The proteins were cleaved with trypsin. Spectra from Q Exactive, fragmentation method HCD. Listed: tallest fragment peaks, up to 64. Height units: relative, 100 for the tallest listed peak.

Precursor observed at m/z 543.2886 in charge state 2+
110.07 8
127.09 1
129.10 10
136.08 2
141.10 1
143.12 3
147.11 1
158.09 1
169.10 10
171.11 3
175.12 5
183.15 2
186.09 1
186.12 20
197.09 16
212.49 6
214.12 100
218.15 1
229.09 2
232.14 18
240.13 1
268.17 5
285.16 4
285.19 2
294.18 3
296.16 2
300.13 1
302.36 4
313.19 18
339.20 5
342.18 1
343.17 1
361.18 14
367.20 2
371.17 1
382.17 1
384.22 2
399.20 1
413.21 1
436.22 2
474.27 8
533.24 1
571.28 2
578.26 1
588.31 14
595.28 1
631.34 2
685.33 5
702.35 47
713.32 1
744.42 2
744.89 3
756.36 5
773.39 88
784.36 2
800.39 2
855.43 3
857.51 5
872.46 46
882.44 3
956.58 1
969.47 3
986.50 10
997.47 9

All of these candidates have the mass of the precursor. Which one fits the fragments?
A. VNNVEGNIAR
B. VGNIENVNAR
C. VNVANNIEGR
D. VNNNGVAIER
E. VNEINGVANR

VNVANNIEGR, choice C. b and y ions matched in the spectrum: 4 for A, 4 for B, 12 for C, 5 for D and 4 for E.

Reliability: confident
Annotation:
VA-CO internal 143.12
y1-NH3 158.09
VA internal 171.11
y1 175.12
AN internal 186.09
a2 186.12
b2-NH3 197.09
b2 214.12
NN internal 229.09
y2 232.14
NVA internal 285.16
a3 285.19
b3-NH3 296.16
ANN internal 300.13
b3 313.19
NNI internal 342.18
y3-H2O 343.17
y3 361.18
b4-NH3 367.20
b4 384.22
NVAN internal 399.20
ANNI internal 413.21
y4 474.27
y5-NH3 571.28
y5 588.31
b6-NH3 595.28
y6-NH3 685.33
y6 702.35
y7-NH3 756.36
y7 773.39
y8-NH3 855.43
y8 872.46
y9-NH3 969.47
y9 986.50